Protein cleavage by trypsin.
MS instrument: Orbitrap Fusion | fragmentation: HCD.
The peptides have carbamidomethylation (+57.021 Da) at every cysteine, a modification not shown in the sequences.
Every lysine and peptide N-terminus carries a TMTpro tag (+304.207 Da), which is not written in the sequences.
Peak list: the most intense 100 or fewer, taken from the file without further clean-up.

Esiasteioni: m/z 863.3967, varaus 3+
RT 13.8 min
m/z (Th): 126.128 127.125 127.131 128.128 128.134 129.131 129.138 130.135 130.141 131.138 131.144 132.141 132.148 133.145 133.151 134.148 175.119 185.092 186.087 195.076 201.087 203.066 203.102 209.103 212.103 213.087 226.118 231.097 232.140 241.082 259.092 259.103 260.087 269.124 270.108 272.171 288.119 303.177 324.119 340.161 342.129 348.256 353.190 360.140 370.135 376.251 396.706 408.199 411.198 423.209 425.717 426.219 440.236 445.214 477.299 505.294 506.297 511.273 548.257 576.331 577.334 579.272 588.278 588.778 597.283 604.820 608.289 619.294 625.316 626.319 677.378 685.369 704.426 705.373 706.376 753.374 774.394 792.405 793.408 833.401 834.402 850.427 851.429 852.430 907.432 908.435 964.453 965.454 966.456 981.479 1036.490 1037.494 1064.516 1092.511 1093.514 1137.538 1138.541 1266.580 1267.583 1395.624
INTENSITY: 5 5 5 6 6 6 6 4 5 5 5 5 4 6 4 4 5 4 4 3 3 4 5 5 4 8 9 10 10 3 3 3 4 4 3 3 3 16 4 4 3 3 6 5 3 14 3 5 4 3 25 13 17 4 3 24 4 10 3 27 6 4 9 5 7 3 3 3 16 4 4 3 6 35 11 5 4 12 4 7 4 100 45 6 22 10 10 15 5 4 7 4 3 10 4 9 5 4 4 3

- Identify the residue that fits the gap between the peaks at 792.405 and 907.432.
  The gap equals 115.027 and corresponds to aspartate (D), which has a residue mass of 115.027.

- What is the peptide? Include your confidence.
  1. AEAESDGQTEETADPQNAHAGR: 0.99

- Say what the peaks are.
  y1	175.12
y2	232.14
y3	303.18
y4	440.24
y5	511.27
y6	625.32
y7	753.37
y8	850.43
y8++	425.72
y9	965.45
y10	1036.49
y11	1137.54
y12	1266.58
y13	1395.62
b1	376.25
b2	505.29
b3	576.33
b4	705.37
b5	792.41
b6	907.43
b7	964.45
b8	1092.51
y4-NH3	423.21
y6-NH3	608.29
y8-NH3	833.40
b5-H2O	774.39
a1	348.26
a2	477.30
a4	677.38
a8	1064.52
internal DP-CO	185.09
internal GQ	186.09
internal EA	201.09
internal SD	203.07
internal TE-CO	203.10
internal AH	209.10
internal DP	213.09
internal PQ	226.12
internal TE	231.10
internal EE-H2O	241.08
internal EE	259.09
internal SDG	260.09
internal AES-H2O	270.11
internal AES	288.12
internal PQN	340.16
internal TEE-H2O	342.13
internal TEE	360.14
internal PQNA	411.20
internal PQNAH	548.26
internal PQNAHA	619.29
reporter	126.13
reporter	127.13
reporter	127.13
reporter	128.13
reporter	128.13
reporter	129.13
reporter	129.14
reporter	130.14
reporter	130.14
reporter	131.14
reporter	131.14
reporter	132.14
reporter	132.15
reporter	133.15
reporter	133.15
reporter	134.15
y8++ 13C	426.22
b2 13C	506.30
b3 13C	577.33
y6 13C	626.32
b4 13C	706.38
b5 13C	793.41
y8-NH3 13C	834.40
y8 13C	851.43
y8 13C2	852.43
b6 13C	908.44
y9 13C	966.46
y10 13C	1037.49
b8 13C	1093.51
y11 13C	1138.54
y12 13C	1267.58

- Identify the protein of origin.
  Eukaryotic translation initiation factor 4 gamma, 3 (Eif4g3, A0A8I6A378), residues 658 to 679 (not unique: other genes encoding it, 1).

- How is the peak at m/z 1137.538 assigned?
  The ion observed at m/z 1137.538 is y11. It represents the last 11 residues (TADPQNAHAGR), charge 1+.

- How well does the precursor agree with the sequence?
  A theoretical m/z of 863.3975 puts the error at -0.9 ppm.